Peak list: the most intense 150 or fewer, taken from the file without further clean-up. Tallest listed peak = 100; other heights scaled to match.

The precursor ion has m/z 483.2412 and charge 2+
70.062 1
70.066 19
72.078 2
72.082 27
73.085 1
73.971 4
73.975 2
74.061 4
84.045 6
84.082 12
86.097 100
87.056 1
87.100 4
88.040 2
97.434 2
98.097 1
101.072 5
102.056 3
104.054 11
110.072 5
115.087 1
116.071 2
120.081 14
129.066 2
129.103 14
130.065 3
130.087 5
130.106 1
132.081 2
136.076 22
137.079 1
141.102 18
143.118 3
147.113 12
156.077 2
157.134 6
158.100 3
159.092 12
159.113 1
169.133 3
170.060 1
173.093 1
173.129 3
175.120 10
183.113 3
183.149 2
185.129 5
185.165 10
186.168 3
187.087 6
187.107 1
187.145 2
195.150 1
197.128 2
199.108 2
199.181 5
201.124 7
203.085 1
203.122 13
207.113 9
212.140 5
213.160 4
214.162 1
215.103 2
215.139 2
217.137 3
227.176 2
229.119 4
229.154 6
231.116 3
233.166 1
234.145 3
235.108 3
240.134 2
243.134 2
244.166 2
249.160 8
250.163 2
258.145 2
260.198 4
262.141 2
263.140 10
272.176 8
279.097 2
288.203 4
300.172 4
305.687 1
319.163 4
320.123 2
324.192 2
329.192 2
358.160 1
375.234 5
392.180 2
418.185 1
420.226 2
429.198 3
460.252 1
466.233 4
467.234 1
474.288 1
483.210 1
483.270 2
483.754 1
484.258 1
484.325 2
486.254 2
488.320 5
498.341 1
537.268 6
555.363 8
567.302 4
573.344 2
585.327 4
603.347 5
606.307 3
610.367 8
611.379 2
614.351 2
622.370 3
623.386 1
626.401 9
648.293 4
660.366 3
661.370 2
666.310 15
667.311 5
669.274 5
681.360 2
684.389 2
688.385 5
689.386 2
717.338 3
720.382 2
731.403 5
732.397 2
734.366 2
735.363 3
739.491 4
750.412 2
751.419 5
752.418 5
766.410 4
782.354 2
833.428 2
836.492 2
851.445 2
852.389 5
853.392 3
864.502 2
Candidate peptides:
#1 LWEAFGDK (firm)
Modifications: none
Matched intensity: 34%
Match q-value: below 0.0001
Source protein: Autophagy-related protein 16-1 (Atg16l1, Q8C0J2)
Protein positions: 348-355
Protein's organism: Mus musculus
Residues whose order the peaks leave open: none
What each peak is: 84.045 [immonium E-H2O]; 84.082 [immonium K-NH3]; 86.097 [immonium L/I]; 87.100 [immonium L/I isotope]; 88.040 [immonium D]; 102.056 [immonium E]; 120.081 [immonium F]; 129.103 [y1-H2O]; 130.087 [y1-NH3]; 130.106 [y1-H2O isotope]; 147.113 [y1]; 159.092 [immonium W]; 262.141 [y2]; 272.176 [a2]; 300.172 [b2]; 319.163 [y3]; 320.123 [int(FGD)]; 418.185 [y7-NH3 2+]; 466.233 [y4]; 467.234 [y4 isotope]; 537.268 [y5]; 648.293 [y6-H2O]; 666.310 [y6]; 667.311 [y6 isotope]; 852.389 [y7]; 853.392 [y7 isotope]
Likely also present: KVEEVVYDLSIR, charge 3, m/z 483.94; its peaks: 175.120 [y1]; 288.203 [y2]; 375.234 [y3]; 488.320 [y4]; 585.327 [b5]; 603.347 [y5]; 766.410 [y6]

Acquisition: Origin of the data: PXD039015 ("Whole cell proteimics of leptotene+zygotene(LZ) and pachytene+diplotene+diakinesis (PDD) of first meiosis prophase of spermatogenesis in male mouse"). organism=Mus musculus. The digestion used trypsin. Fragment spectra were generated by HCD and measured on Q Exactive Plus.